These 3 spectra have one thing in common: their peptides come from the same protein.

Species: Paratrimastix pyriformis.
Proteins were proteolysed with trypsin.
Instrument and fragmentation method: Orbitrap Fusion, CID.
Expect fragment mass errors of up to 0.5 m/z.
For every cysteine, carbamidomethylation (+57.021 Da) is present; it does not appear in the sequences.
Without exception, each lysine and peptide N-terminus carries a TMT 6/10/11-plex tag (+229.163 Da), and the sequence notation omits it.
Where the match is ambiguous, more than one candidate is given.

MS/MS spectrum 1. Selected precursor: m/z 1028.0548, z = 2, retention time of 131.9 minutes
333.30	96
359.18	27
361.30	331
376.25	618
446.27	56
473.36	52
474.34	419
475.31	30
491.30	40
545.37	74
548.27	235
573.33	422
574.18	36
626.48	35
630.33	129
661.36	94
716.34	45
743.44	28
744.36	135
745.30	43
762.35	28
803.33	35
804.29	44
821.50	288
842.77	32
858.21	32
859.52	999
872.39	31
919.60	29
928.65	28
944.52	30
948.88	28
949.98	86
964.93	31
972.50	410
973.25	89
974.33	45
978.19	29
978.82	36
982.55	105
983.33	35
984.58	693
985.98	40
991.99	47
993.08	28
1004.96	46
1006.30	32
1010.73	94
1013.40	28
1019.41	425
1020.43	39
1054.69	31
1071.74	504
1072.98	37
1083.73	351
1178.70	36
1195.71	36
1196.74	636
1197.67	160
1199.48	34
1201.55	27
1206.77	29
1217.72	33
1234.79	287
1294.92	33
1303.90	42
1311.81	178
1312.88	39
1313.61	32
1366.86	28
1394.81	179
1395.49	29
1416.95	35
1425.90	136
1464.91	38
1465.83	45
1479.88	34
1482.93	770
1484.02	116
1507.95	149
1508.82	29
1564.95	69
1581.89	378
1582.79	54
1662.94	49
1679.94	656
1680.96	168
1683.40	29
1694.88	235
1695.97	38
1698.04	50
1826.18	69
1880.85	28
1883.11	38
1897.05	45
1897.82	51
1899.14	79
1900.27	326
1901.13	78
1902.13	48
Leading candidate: MLVGNDIVYCLGDK, very strong
Peak identities: {"333.30": "a1", "361.30": "b1", "376.25": "y1", "473.36": "y2-18", "474.34": "b2", "475.31": "b2 M+1", "491.30": "y2", "545.37": "a3", "548.27": "y3", "573.33": "b3", "574.18": "b3 M+1", "630.33": "b4", "661.36": "y4", "744.36": "b5", "745.30": "b5 M+1", "821.50": "y5", "859.52": "b6", "972.50": "b7", "984.58": "y6", "1019.41": "precursor-18^2", "1054.69": "b8-17", "1071.74": "b8", "1083.73": "y7", "1178.70": "y8-18", "1196.74": "y8", "1197.67": "y8 M+1", "1206.77": "a9", "1217.72": "b9-17", "1234.79": "b9", "1311.81": "y9", "1312.88": "y9 M+1", "1394.81": "b10", "1425.90": "y10", "1464.91": "y11-18", "1465.83": "y11-17", "1479.88": "a11", "1482.93": "y11", "1484.02": "y11 M+1", "1507.95": "b11", "1508.82": "b11 M+1", "1581.89": "y12", "1582.79": "y12 M+1", "1662.94": "b13-17", "1679.94": "b13", "1680.96": "b13 M+1", "1694.88": "y13", "1695.97": "y13 M+1"}

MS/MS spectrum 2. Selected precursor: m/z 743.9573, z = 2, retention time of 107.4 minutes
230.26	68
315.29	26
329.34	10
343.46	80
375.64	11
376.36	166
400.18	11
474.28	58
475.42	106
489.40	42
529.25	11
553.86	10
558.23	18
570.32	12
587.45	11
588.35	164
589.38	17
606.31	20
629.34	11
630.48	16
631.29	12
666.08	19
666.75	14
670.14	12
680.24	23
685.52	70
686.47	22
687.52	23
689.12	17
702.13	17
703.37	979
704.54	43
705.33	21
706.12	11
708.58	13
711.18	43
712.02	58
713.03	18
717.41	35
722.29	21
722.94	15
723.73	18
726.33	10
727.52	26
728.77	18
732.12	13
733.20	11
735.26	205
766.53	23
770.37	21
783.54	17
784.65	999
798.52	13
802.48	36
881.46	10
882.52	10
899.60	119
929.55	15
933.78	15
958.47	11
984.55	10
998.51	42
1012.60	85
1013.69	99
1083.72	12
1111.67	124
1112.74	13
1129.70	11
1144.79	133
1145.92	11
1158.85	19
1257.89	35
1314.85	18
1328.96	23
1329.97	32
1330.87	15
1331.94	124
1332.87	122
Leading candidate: VAECLPVLK, very strong
Peak identities: {"343.46": "y4^2", "376.36": "y1", "489.40": "y2", "588.35": "y3", "589.38": "y3 M+1", "685.52": "y4", "686.47": "y4 M+1", "735.26": "precursor-18^2", "802.48": "b5", "899.60": "b6", "998.51": "b7", "1111.67": "b8", "1112.74": "b8 M+1"}

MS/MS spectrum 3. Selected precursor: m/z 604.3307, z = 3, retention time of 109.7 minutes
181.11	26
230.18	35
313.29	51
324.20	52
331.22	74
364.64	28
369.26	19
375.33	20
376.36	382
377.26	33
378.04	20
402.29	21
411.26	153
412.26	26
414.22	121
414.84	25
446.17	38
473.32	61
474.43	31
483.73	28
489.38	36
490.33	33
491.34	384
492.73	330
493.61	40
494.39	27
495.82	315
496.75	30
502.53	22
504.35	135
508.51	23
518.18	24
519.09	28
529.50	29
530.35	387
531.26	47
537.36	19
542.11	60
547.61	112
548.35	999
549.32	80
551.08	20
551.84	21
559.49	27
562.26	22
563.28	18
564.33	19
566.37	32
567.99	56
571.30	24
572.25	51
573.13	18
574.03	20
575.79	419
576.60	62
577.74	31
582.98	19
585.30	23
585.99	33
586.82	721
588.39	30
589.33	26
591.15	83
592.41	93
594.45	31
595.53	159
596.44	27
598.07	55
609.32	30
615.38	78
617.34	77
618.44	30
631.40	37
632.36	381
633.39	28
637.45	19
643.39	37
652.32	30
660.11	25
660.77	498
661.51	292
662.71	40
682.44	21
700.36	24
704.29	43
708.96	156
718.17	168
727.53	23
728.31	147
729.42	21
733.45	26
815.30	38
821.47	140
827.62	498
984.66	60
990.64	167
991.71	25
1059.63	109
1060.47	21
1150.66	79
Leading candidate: VGNDIVYCLGDK, very strong
Peak identities: {"376.36": "y1", "377.26": "y1 M+1", "411.26": "y5^2", "414.22": "b6^2", "473.32": "y2-18", "491.34": "y2", "492.73": "y6^2", "495.82": "b7^2", "530.35": "y3-18", "531.26": "y3-18 M+1", "548.35": "y3", "549.32": "y3 M+1", "575.79": "b8^2", "615.38": "b4", "632.36": "b9^2", "660.77": "b10^2", "661.51": "y4", "662.71": "y4 M+1", "718.17": "b11^2", "821.47": "y5", "827.62": "b6", "990.64": "b7", "991.71": "b7 M+1", "1150.66": "b8"}

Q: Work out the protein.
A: Glyceraldehyde-3-phosphate dehydrogenase (GAPDH3, A0SNX1).

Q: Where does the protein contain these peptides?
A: MLVGNDIVYCLGDK (74-87), VGNDIVYCLGDK (76-87), VAECLPVLK (231-239).

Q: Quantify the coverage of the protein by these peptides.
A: 23 of its 351 residues (7%).